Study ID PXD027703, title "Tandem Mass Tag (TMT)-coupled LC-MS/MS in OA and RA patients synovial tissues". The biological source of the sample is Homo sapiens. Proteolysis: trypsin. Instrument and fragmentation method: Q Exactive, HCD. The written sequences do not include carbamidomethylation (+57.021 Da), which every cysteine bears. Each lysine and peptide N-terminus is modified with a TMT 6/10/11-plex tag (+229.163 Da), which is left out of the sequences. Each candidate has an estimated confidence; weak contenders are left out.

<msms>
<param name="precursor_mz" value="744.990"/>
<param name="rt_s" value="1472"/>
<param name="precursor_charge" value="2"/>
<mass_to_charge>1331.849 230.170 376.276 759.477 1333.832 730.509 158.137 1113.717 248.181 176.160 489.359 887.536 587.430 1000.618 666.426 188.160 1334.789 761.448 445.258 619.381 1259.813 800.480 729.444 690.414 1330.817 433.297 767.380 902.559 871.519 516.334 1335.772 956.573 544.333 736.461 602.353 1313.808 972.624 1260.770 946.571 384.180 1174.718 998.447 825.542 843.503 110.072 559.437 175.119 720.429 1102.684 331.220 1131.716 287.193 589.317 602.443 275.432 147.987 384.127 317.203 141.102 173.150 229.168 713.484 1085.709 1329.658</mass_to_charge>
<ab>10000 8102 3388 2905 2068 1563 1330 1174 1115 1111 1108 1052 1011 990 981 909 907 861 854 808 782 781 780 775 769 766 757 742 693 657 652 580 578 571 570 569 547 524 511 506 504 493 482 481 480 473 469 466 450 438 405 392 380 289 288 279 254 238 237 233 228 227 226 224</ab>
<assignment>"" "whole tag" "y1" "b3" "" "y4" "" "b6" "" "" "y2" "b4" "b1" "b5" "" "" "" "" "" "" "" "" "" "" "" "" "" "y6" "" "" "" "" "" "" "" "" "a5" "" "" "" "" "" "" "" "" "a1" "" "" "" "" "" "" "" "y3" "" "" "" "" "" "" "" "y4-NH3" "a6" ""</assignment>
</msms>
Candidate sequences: {"KGDQILK": "98%"}
Mods: only the fixed ones; Matched intensity: 37%; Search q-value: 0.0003; Stretches of unproven order: G2-D3